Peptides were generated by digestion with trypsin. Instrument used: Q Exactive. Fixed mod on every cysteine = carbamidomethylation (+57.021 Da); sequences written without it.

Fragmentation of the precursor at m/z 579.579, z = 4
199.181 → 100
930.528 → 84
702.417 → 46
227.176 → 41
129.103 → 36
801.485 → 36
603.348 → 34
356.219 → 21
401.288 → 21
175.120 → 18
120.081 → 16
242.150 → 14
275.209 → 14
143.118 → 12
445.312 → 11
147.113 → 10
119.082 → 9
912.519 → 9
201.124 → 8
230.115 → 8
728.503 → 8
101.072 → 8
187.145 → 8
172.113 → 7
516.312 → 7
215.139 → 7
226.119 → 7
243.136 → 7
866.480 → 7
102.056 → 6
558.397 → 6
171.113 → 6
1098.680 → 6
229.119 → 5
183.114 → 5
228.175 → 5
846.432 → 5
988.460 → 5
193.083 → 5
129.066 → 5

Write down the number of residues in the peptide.
21 amino acid residues.

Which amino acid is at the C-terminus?
K, lysine.

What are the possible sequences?
1. AGIITQDEFNKLEQGLLAVKK - 0.99

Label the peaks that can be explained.
101.072 a2, 102.056 E immonium, 120.081 F immonium, 129.066 b2, 129.103 y1-H2O, 147.113 y1, 242.150 b3, 275.209 y2, 445.312 y4, 558.397 y5, 728.503 y7, 866.480 y15++, 930.528 y16++, 1098.680 y10